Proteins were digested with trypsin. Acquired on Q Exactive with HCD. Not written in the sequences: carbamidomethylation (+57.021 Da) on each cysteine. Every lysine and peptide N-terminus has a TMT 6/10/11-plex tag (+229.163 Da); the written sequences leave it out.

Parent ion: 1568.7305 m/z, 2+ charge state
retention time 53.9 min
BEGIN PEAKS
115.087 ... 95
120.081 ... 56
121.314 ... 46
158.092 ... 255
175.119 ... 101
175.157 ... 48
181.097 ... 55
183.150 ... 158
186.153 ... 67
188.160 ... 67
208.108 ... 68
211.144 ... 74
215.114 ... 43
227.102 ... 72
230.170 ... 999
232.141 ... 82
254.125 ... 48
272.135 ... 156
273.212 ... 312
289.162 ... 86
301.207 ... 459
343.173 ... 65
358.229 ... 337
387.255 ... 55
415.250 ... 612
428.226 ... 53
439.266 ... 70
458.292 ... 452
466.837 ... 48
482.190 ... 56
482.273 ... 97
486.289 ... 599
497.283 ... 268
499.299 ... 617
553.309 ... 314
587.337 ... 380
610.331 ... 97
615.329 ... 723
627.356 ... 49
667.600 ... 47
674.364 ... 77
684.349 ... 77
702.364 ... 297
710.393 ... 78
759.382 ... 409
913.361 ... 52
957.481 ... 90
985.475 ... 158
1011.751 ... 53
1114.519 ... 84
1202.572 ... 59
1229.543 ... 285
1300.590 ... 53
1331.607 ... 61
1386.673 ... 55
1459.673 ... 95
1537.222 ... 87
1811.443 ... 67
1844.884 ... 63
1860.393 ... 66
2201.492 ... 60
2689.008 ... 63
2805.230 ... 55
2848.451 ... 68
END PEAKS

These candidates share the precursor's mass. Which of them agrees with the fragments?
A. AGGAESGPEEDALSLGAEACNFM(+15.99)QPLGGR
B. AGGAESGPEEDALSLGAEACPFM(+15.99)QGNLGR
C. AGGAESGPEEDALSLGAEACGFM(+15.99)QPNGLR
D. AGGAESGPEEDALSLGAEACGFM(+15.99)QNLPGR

The answer is A.

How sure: very strong, 99%
Explained peaks: 120.081 imm F | 158.092 y_1-NH3 | 175.119 y_1 | 183.150 internal-PL-CO | 211.144 internal-PL | 215.114 y_2-NH3 | 227.102 internal-PE | 230.170 tag ion | 232.141 y_2 | 272.135 y_3-NH3 | 273.212 a_1 | 289.162 y_3 | 301.207 b_1 | 358.229 b_2 | 387.255 a_3 | 415.250 b_3 | 458.292 a_4 | 482.273 y_5-NH3 | 486.289 b_4 | 499.299 y_5 | 587.337 a_5 | 610.331 y_6-NH3 | 615.329 b_5 | 627.356 y_6 | 674.364 a_6 | 684.349 b_6-H2O | 702.364 b_6 | 710.393 y_7-CH4SO | 759.382 b_7 | 957.481 a_9 | 985.475 b_9 | 1114.519 b_10 | 1202.572 y_11-CH4SO | 1229.543 b_11 | 1300.590 b_12 | 1459.673 y_14-CH4SO